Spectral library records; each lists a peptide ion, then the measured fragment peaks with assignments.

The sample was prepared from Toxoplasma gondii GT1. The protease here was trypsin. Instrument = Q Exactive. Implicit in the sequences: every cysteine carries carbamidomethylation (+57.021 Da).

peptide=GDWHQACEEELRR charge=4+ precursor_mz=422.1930
715.469 / 24%, 664.312 / 54% <y10²⁺>, 658.390 / 72%, 595.783 / 83% <y9²⁺>, 587.271 / 44% <y9-NH3²⁺>, 586.773 / 22% <y9-H2O²⁺>, 531.753 / 52% <y8²⁺>, 531.316 / 30%, 529.349 / 43%, 509.258 / 28%,
499.562 / 80%, 498.275 / 28%, 496.237 / 54% <y7²⁺>, 443.210 / 86% <y10³⁺>, 431.532 / 42%, 416.264 / 40%, 416.218 / 38% <y6²⁺>, 407.216 / 24% <y6-H2O²⁺>, 406.206 / 28%, 351.697 / 32% <y5²⁺>,
324.146 / 43% <int. WH>, 317.219 / 20%, 309.715 / 27%, 288.203 / 28%, 222.656 / 39% <y3²⁺>, 221.129 / 21%, 207.113 / 24%, 204.135 / 29%, 186.087 / 23%, 175.119 / 100% <y1>,
173.056 / 26% <b2>, 167.093 / 27%, 159.091 / 53% <imm. W>, 147.113 / 28%, 145.061 / 25% <a2>, 136.076 / 40%, 130.087 / 23%, 129.102 / 94%, 127.050 / 99%, 120.081 / 43%
Probability: 0.99

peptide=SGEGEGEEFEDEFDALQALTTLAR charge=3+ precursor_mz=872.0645
1628.570 / 13% <b15>, 1610.552 / 9% <b15-H2O>, 1557.530 / 9% <b14>, 1295.448 / 19% <b12>, 1277.443 / 8% <b12-H2O>, 1271.639 / 8%, 1172.656 / 13% <y11>, 1166.414 / 8% <b11>, 1057.626 / 12% <y10>, 1051.386 / 15% <b10>,
986.593 / 23% <y9>, 922.347 / 8% <b9>, 915.483 / 7%, 914.492 / 30%, 856.485 / 19% <y8-NH3>, 844.425 / 6%, 775.271 / 13% <b8>, 750.392 / 7%, 745.456 / 100% <y7>, 674.417 / 64% <y6>,
646.233 / 11% <b7>, 588.264 / 7%, 561.335 / 58% <y5>, 507.176 / 7%, 485.306 / 18%, 460.287 / 26% <y4>, 460.166 / 10% <b5>, 428.255 / 11% <y8-H2O²⁺>, 392.143 / 9% <int. FED>, 374.132 / 8% <int. FED-H2O>,
359.239 / 13% <y3>, 334.138 / 7% <int. FDA>, 313.185 / 6% <int. ALQ>, 304.284 / 19%, 274.102 / 8% <b3>, 263.101 / 14% <int. FD>, 246.155 / 13% <y2>, 245.075 / 9% <int. ED>, 242.149 / 12% <int. LQ>, 187.070 / 12% <int. GE>
Probability: 0.99

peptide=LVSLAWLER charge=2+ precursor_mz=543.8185
973.542 / 5% <y8>, 884.452 / 4%, 874.475 / 86% <y7>, 856.449 / 4%, 847.392 / 5%, 787.441 / 10% <y6>, 778.331 / 9%, 742.362 / 5%, 674.360 / 30% <y5>, 661.311 / 7%,
624.294 / 4%, 603.322 / 18% <y4>, 509.271 / 5%, 472.724 / 8%, 417.244 / 6% <y3>, 300.193 / 6% <b3>, 284.138 / 5%, 282.181 / 7% <b3-H2O>, 278.113 / 5%, 272.161 / 4% <int. SLA>,
233.091 / 4%, 213.159 / 23% <b2>, 209.320 / 14%, 201.123 / 10% <int. SL>, 185.164 / 62% <a2>, 175.118 / 16% <y1>, 173.128 / 9% <int. SL-CO>, 167.093 / 5%, 159.091 / 7% <imm. W>, 147.112 / 8%,
136.075 / 38%, 130.086 / 4%, 129.102 / 11%, 120.081 / 28%, 115.086 / 5%, 110.071 / 14%, 101.071 / 4%, 86.097 / 100% <imm. L/I>, 84.081 / 8%, 84.045 / 5% <imm. E-H2O>
Probability: 0.99